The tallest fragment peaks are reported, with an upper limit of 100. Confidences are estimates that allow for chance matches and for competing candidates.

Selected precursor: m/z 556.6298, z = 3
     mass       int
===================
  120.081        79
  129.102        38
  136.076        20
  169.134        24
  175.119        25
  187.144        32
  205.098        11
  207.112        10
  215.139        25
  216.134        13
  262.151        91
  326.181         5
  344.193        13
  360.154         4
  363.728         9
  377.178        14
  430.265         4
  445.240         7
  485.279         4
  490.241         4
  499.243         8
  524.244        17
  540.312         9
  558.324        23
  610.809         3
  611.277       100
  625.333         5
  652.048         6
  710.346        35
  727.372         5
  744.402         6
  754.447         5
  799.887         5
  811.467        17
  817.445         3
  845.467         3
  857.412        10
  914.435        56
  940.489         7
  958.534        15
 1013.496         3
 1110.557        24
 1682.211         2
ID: LTSKQPVGFVSFDSR, confident
Mods: none | Theoretical neutral mass: 1666.8679 Da | Mass error: -0.2 ppm | From protein: RNA-binding protein with multiple splicing (Rbpms, Q9WVB0) | Organism: Mus musculus | Residues whose order the peaks leave open: L1-T2, S3-K4
Ion assignments:
| m/z | ion |
|---|---|
| 120.081 | F immonium |
| 175.119 | y1 |
| 187.144 | a2 |
| 205.098 | internal-GF |
| 215.139 | b2 |
| 216.134 | internal-SK |
| 262.151 | y2 |
| 326.181 | internal-SKQ-H2O |
| 344.193 | internal-SKQ |
| 360.154 | y3-NH3 |
| 377.178 | y3 |
| 430.265 | b4 |
| 445.240 | internal-TSKQ |
| 524.244 | y4 |
| 540.312 | b5-H2O |
| 558.324 | b5 |
| 610.809 | y11-H2O^2 |
| 611.277 | y5 |
| 710.346 | y6 |
| 727.372 | y13^2 |
| 754.447 | b7 |
| 811.467 | b8 |
| 857.412 | y7 |
| 914.435 | y8 |
| 958.534 | b9 |
| 1013.496 | y9 |
| 1110.557 | y10 |

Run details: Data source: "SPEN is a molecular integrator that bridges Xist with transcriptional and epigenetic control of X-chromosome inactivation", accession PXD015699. Taxon: Mus musculus. Cleaved with trypsin. Instrument used: Q Exactive HF-X. Fragmentation used: HCD.